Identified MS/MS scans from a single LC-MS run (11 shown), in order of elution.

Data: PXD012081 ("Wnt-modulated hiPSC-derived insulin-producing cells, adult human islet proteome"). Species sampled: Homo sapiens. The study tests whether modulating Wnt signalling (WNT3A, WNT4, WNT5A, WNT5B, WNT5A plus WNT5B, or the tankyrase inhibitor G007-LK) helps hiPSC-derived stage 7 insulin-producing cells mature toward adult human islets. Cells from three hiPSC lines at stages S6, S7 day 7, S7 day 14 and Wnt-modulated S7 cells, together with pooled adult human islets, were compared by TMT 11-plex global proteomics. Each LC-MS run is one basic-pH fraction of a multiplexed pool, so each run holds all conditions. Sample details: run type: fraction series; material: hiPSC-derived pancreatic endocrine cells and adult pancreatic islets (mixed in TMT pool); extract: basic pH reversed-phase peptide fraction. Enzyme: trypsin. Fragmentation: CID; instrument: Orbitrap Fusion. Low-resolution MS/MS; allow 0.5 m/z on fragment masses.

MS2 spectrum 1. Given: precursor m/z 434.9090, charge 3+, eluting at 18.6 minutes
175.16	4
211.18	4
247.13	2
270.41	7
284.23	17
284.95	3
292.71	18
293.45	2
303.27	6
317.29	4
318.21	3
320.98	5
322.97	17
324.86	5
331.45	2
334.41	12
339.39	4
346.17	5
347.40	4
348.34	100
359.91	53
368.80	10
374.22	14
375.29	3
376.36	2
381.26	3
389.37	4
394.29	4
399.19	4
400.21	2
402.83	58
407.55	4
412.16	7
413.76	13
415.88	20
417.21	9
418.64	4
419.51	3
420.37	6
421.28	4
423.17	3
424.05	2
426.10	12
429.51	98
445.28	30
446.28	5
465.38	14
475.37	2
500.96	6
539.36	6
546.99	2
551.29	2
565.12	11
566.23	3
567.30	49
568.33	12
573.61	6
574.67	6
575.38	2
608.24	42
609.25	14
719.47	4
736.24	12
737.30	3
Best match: [TMT6plex]-SLHQYAAQR
Assignment confidence: 99%
Close rivals: none found
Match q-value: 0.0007 | Protein match: Dymeclin (DYM, Q7RTS9) | Measured neutral mass: 1301.705 Da
Matched peaks: y1 = 175.16; y3 = 374.22; y4 = 445.28; y5 = 608.24; y6 = 736.24; y6++ = 368.80; b3 = 567.30; b3++ = 284.23; b4++ = 348.34; b6++ = 465.38; b8++ = 565.12; a3 = 539.36; y3 isotope = 375.29; y4 isotope = 446.28; b3 isotope = 568.33; y5 isotope = 609.25; y6 isotope = 737.30

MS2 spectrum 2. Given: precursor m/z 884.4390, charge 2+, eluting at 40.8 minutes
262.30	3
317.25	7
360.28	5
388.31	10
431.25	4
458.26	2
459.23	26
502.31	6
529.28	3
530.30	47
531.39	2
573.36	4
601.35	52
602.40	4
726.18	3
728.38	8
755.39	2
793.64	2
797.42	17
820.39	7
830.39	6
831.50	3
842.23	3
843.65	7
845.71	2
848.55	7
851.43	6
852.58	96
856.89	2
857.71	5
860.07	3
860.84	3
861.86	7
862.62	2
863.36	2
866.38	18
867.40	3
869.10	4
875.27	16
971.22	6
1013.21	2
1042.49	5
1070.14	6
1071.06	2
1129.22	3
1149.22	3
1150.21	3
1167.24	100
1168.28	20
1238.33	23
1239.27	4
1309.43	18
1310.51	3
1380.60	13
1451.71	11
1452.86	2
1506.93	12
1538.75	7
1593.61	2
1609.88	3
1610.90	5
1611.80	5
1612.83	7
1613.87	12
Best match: [TMT6plex]-SAAAAPGSEASFTESR
Assignment confidence: 99%
Close rivals: none found
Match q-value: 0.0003 | Protein match: Zinc finger protein 608 (ZNF608, Q9ULD9) | Measured neutral mass: 1766.863 Da
Matched peaks: y2 = 262.30; y7 = 797.42; y11 = 1167.24; y12 = 1238.33; y13 = 1309.43; y14 = 1380.60; y15 = 1451.71; b1 = 317.25; b2 = 388.31; b3 = 459.23; b4 = 530.30; b5 = 601.35; b7 = 755.39; b10 = 1042.49; b14 = 1506.93; b15 = 1593.61; a2 = 360.28; a3 = 431.25; a4 = 502.31; a5 = 573.36; precursor-H2O++ = 875.27; b4 isotope = 531.39; b5 isotope = 602.40; y11 isotope = 1168.28; y12 isotope = 1239.27; y13 isotope = 1310.51; y15 isotope = 1452.86

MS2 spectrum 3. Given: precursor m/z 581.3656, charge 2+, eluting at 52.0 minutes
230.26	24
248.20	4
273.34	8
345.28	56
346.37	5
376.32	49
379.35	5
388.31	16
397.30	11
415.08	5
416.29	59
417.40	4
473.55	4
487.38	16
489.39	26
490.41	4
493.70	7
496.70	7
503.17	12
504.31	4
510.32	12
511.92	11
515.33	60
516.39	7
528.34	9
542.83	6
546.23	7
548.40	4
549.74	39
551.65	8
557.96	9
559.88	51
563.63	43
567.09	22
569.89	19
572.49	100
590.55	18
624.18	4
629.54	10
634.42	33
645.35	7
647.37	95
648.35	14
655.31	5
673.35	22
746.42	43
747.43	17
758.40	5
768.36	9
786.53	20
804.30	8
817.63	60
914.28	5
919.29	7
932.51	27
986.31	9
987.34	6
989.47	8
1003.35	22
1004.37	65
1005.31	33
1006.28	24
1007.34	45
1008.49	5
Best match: [TMT6plex]-DAVGTLK[TMT6plex]
Assignment confidence: 99%
Close rivals: none found
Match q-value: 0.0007 | Protein match: Lysine-specific demethylase 3B (KDM3B, Q7LBC6) | Measured neutral mass: 1160.717 Da
Matched peaks: y1 = 376.32; y2 = 489.39; y3 = 590.55; y4 = 647.37; y5 = 746.42; y6 = 817.63; b1 = 345.28; b2 = 416.29; b3 = 515.33; b5 = 673.35; b6 = 786.53; y4-H2O = 629.54; b5-H2O = 655.31; a2 = 388.31; a3 = 487.38; a5 = 645.35; precursor-H2O++ = 572.49; b2 isotope = 417.40; y2 isotope = 490.41; b3 isotope = 516.39; y4 isotope = 648.35; y5 isotope = 747.43

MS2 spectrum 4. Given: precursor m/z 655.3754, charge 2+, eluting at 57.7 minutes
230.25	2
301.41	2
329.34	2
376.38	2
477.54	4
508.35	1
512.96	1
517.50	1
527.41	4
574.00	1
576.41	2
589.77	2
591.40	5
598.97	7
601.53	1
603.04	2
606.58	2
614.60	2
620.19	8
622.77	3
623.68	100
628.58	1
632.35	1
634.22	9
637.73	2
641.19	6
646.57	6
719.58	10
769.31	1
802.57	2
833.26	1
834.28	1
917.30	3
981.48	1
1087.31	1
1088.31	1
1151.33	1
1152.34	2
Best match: [TMT6plex]-VM[Oxidation]DLETK[TMT6plex]
Assignment confidence: 90%
Close rivals: none found
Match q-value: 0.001 | Protein match: NHL repeat-containing protein 2 (NHLRC2, Q8NBF2) | Measured neutral mass: 1308.736 Da
Matched peaks: y1 = 376.38; y2 = 477.54; y4 = 719.58; b3 = 591.40; precursor-H2O++ = 646.57

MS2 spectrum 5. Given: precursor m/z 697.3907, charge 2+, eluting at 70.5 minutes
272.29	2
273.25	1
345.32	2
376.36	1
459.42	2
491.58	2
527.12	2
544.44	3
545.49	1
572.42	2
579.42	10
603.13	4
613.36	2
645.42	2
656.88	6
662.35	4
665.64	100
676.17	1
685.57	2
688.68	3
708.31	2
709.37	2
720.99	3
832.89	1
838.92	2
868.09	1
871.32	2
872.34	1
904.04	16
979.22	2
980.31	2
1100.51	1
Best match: [TMT6plex]-DLNLGEM[Oxidation]K[TMT6plex]
Assignment confidence: 90%
Close rivals: none found
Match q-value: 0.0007 | Protein match: Programmed cell death protein 4 (PDCD4, Q53EL6) | Measured neutral mass: 1392.767 Da
Matched peaks: y1 = 376.36; b4 = 685.57; b6 = 871.32; a3 = 544.44; precursor-H2O++ = 688.68; b6 isotope = 872.34

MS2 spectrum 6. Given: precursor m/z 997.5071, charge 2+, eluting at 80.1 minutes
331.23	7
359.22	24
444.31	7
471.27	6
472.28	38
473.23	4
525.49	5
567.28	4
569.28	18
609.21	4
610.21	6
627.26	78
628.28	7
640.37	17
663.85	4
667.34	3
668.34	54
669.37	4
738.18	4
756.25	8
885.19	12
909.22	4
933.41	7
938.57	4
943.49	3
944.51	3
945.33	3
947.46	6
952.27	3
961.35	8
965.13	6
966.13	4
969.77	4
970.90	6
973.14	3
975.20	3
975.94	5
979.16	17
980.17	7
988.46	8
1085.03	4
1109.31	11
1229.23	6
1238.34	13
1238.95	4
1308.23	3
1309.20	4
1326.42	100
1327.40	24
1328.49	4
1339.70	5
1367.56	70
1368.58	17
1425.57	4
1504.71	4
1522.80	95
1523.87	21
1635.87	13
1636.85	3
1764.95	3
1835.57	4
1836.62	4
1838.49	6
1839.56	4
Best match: [TMT6plex]-ELPVPGSAEEEPPSGGGR
Assignment confidence: 99%
Close rivals: none found
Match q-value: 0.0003 | Protein match: Intron Large complex component GCFC2 (GCFC2, P16383) | Measured neutral mass: 1993.000 Da
Matched peaks: y7 = 627.26; y8 = 756.25; y9 = 885.19; y14 = 1326.42; y14++ = 663.85; y15 = 1425.57; y16 = 1522.80; y17 = 1635.87; b1 = 359.22; b2 = 472.28; b3 = 569.28; b4 = 668.34; b9 = 1109.31; b10 = 1238.34; b11 = 1367.56; y7-H2O = 609.21; y7-NH3 = 610.21; y8-H2O = 738.18; y16-H2O = 1504.71; a1 = 331.23; a2 = 444.31; a4 = 640.37; a11 = 1339.70; precursor-H2O++ = 988.46; b2 isotope = 473.23; y7 isotope = 628.28; b4 isotope = 669.37; y14 isotope = 1327.40; b11 isotope = 1368.58; y16 isotope = 1523.87; y17 isotope = 1636.85

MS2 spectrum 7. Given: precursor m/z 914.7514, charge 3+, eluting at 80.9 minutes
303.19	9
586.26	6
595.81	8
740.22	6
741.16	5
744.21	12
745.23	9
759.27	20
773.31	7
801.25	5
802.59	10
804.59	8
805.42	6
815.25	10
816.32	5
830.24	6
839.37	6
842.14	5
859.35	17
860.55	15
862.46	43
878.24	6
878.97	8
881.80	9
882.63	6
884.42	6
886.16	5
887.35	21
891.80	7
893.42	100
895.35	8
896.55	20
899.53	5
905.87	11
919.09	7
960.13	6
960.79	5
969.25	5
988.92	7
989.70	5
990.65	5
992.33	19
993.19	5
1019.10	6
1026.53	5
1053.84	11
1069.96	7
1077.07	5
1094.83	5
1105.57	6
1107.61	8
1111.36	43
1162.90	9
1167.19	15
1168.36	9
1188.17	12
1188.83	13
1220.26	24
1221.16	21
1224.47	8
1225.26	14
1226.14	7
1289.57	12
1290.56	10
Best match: [TMT6plex]-GRPYGYPAVC[Carbamidomethyl]EEDLM[Oxidation]PEDDQR
Assignment confidence: 90%
Close rivals: none found
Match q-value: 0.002 | Protein match: Putative RNA-binding protein 15B (RBM15B, Q8NDT2) | Measured neutral mass: 2741.232 Da
Matched peaks: y2 = 303.19; y6 = 759.27; b9++ = 595.81; b11++ = 740.22; b13++ = 862.46; b14++ = 919.09; b17++ = 1105.57; b18++ = 1162.90; b15++ or y16++ = 992.33

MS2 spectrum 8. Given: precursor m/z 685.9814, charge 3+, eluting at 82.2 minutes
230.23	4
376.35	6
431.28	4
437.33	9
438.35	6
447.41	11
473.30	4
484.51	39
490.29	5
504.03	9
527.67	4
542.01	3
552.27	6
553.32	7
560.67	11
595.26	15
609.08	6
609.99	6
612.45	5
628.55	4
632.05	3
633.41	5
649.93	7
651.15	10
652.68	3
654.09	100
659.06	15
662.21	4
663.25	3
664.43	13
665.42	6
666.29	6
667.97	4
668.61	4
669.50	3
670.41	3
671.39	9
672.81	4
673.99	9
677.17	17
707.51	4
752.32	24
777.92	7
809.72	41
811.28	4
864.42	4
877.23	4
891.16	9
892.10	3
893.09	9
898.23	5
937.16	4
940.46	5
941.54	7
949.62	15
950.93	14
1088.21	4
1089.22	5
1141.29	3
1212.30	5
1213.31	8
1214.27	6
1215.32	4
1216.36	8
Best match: [TMT6plex]-ELC[Carbamidomethyl]NM[Oxidation]ILDC[Carbamidomethyl]C[Carbamidomethyl]AQQR
Assignment confidence: 90%
Close rivals: none found
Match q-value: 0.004 | Protein match: Pre-mRNA-splicing factor CWC22 homolog (CWC22, Q9HCG8) | Measured neutral mass: 2054.922 Da
Matched peaks: y3 = 431.28; y5 = 662.21; b5++ = 447.41; b6++ = 504.03; b7++ = 560.67; b10++ = 777.92; b13++ = 941.54

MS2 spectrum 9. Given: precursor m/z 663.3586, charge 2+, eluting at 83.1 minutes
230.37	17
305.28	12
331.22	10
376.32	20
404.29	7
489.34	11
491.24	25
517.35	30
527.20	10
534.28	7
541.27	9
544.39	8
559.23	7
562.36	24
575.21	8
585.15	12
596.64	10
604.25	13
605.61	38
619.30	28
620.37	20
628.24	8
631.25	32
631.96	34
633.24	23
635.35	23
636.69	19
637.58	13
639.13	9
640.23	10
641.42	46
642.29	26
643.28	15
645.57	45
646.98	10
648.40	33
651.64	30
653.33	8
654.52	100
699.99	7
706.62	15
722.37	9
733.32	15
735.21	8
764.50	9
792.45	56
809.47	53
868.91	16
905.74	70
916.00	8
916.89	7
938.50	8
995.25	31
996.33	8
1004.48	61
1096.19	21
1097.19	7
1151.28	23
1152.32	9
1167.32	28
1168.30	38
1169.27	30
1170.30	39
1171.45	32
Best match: [TMT6plex]-TGESGMIVFR
Assignment confidence: 99%
Close rivals: none found
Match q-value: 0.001 | Protein match: Aryl hydrocarbon receptor (AHR, P35869) | Measured neutral mass: 1324.703 Da
Matched peaks: y4 = 534.28; y6 = 722.37; y7 = 809.47; y8 = 938.50; y9 = 995.25; b1 = 331.22; b3 = 517.35; b4 = 604.25; b6 = 792.45; b7 = 905.74; b8 = 1004.48; y2-NH3 = 305.28; y3-NH3 = 404.29; a3 = 489.34; precursor-H2O++ = 654.52; y9 isotope = 996.33

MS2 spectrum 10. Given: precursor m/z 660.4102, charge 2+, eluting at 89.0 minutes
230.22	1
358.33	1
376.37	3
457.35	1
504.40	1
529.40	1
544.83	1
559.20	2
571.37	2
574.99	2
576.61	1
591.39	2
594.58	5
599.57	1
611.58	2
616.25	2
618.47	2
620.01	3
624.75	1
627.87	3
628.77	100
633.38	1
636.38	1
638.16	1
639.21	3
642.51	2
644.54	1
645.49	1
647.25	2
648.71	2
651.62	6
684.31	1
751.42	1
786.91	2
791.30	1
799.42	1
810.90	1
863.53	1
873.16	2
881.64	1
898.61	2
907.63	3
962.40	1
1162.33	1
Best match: [TMT6plex]-QVNILM[Oxidation]K[TMT6plex]
Assignment confidence: 90%
Close rivals: none found
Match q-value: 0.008 | Protein match: Exocyst complex component 1 (EXOC1, Q9NV70) | Measured neutral mass: 1318.806 Da
Matched peaks: y1 = 376.37; precursor-H2O++ = 651.62

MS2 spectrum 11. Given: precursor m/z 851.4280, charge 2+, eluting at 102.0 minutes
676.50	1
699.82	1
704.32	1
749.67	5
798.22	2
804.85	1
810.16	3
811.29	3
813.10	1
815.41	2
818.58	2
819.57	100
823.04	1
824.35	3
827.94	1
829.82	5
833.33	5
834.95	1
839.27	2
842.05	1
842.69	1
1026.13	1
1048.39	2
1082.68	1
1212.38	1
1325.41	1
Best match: [TMT6plex]-M[Oxidation]IGENSGLVSYMR
Assignment confidence: 90%
Close rivals: none found
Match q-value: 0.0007 | Protein match: EPM2A-interacting protein 1 (EPM2AIP1, Q7L775) | Measured neutral mass: 1700.841 Da
Matched peaks: no assignments